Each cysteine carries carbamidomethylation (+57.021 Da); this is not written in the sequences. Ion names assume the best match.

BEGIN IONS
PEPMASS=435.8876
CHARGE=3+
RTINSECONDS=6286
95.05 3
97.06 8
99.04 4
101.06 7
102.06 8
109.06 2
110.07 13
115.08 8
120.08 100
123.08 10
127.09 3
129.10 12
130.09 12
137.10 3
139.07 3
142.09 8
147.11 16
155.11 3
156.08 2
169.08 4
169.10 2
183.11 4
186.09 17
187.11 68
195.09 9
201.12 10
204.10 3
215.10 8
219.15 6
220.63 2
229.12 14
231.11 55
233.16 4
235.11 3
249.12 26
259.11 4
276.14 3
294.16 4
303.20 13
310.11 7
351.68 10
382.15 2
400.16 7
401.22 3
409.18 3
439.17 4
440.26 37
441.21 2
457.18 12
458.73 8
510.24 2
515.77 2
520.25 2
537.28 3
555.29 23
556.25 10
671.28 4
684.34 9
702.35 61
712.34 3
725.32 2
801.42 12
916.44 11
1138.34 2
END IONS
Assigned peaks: 102.06 = a1 | 110.07 = H immonium | 120.08 = F immonium | 129.10 = y1-18 | 130.09 = y1-17 | 147.11 = y1 | 187.11 = internal-DV-28 | 195.09 = internal-HG | 201.12 = internal-LD-28 | 215.10 = internal-DV | 220.63 = y4(2+) | 229.12 = internal-LD | 249.12 = a2 | 259.11 = b2-18 | 294.16 = internal-HGV | 303.20 = y3 | 310.11 = internal-DHG | 351.68 = y6(2+) | 400.16 = internal-FDH | 401.22 = y7(2+) | 409.18 = internal-DHGV | 440.26 = y4 | 457.18 = internal-FDHG | 458.73 = y8(2+) | 537.28 = y5-18 | 555.29 = y5 | 684.34 = y6-18 | 702.35 = y6 | 801.42 = y7 | 916.44 = y8
Sequences that fit:
- EFLDVFDHGVK - 0.99
Molecular formula: C61H88N14O18
Explained intensity: 72%
Bond coverage: 7 of 10
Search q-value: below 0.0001
Precursor neutral mass: 1304.641 Da
Order not shown by the fragments: E1-L3, G9-V10

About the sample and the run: The sample material stems from Mytilus edulis. Enzyme: trypsin. Instrument used: Q Exactive.